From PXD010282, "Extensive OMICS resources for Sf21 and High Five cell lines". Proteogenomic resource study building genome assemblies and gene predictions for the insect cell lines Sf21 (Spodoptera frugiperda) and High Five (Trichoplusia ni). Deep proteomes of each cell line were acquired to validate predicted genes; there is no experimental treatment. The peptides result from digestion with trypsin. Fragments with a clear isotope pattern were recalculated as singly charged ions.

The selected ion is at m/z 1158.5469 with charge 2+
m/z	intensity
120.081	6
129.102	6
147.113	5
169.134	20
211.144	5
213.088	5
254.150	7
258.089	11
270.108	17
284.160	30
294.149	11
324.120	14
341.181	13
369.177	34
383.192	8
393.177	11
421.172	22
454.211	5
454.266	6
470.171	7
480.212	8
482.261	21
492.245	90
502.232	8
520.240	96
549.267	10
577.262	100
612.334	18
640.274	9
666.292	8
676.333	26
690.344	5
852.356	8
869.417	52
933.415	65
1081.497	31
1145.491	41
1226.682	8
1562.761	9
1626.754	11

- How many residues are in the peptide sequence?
  Residue count: 22.

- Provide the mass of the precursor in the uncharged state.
  The calculation (m/z − 1.00728) × 2 returns 2315.079 Da.

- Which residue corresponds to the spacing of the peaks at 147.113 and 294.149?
  With a residue mass of 147.035, methionine (M) with oxidation matches the gap of 147.036.

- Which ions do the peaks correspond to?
  y1-H2O at 129.102 | y1 at 147.113 | int(LP) at 211.144 | int(PD) at 213.088 | int(PVG) at 254.150 | int(PC[Carbamidomethyl]) at 258.089 | int(PGD) at 270.108 | y2 at 294.149 | b3 at 324.120 | int(DPVG) at 369.177 | int(LPGD) at 383.192 | a4 at 393.177 | b4 at 421.172 | int(PC[Carbamidomethyl]PV) at 454.211 | int(PDPC[Carbamidomethyl]) at 470.171 | y4 at 480.212 | int(PGDVI) at 482.261 | a5 at 492.245 | b5-H2O at 502.232 | b5 at 520.240 | a6 at 549.267 | b6 at 577.262 | y6-CH4SO at 612.334 | int(PC[Carbamidomethyl]PVAD) at 640.274 | int(PDPC[Carbamidomethyl]PV) at 666.292 | y6 at 676.333 | b7 at 690.344 | y8-CH4SO at 869.417 | y8 at 933.415 | y10-CH4SO at 1081.497 | y10 at 1145.491 | y15-CH4SO at 1562.761 | y15 at 1626.754

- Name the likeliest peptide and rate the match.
  [Gln->pyro-Glu]-QPDPVGLPGDVIPDPC[Carbamidomethyl]PVADM[Oxidation]K (almost certain, 99%)

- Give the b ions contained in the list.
  b3, b4, b5, b6 and b7.

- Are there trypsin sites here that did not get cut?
  The peptide contains none.

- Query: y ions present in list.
  y1, y2, y4, y6, y8, y10 and y15.